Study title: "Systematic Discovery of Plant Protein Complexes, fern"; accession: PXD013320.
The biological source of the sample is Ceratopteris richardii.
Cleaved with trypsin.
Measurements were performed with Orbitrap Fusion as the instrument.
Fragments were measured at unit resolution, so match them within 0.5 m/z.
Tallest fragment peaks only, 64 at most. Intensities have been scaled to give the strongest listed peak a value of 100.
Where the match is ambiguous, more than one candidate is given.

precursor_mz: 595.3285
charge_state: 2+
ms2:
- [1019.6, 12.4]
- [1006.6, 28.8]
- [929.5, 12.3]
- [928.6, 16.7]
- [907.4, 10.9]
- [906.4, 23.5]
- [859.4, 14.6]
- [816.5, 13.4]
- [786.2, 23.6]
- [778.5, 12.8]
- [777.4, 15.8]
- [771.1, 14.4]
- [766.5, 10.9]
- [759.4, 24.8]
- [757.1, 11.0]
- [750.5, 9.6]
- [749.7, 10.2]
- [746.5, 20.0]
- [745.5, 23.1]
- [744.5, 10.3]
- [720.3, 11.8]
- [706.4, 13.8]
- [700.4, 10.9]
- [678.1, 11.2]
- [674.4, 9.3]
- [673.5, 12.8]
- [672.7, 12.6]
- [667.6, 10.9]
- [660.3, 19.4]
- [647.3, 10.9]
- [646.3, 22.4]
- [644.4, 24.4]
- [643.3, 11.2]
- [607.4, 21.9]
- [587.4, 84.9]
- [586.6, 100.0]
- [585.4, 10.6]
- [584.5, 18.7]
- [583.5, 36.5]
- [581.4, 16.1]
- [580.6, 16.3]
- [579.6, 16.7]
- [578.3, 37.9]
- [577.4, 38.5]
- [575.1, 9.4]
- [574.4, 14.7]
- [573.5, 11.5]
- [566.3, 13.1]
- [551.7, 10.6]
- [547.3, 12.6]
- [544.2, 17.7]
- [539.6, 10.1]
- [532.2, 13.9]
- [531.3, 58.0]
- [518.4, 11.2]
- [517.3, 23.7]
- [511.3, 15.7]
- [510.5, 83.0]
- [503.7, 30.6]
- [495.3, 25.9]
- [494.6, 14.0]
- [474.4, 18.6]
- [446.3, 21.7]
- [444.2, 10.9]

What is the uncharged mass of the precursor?
M = (m/z − 1.00728) × 2 = 1188.642 Da.

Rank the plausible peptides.
1) GILM(ox)LEAALDK: 99%

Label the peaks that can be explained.
p-18^2+ 586.6 | y(9)^2+ 510.5 | y(7) 759.4 | y(5) 517.3 | y(8) 906.4 | y(6) 646.3 | y(4) 446.3 | b(5) 544.2 | b(9) 928.6 | y(9) 1019.6 | b(9) isotope 929.5 | y(8) isotope 907.4 | y(6) isotope 647.3 | b(7) 744.5

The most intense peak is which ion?
For m/z 586.6, the assignment is p-18^2+: the whole peptide after loss of water.